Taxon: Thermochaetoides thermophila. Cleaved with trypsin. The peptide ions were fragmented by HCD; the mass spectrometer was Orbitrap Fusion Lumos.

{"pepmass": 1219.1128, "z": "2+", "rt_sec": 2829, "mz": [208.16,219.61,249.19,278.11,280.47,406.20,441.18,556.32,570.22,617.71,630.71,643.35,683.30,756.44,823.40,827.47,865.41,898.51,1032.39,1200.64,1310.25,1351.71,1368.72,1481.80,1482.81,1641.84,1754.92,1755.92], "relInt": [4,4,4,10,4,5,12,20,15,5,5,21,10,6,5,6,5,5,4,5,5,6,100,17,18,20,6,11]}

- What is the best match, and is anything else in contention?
  NYYELLC[Carbamidomethyl]LPASNTAALSPGQVR [0.99]

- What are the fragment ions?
  b_2 278.11; int(YEL) 406.20; b_3 441.18; y_5 556.32; b_4 570.22; y_6 643.35; b_5 683.30; y_7 756.44; y_8 827.47; y_9 898.51; y_12 1200.64; y_14 1368.72; y_15 1481.80; y_15 M+1 1482.81; y_16 1641.84; y_17 1754.92; y_17 M+1 1755.92

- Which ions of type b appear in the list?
  b2, b3, b4 and b5.

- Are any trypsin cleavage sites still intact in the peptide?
  No missed cleavages.

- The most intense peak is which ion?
  The signal at m/z 1368.72 corresponds to y_14, namely the last 14 residues (PASNTAALSPGQVR), charge 1+.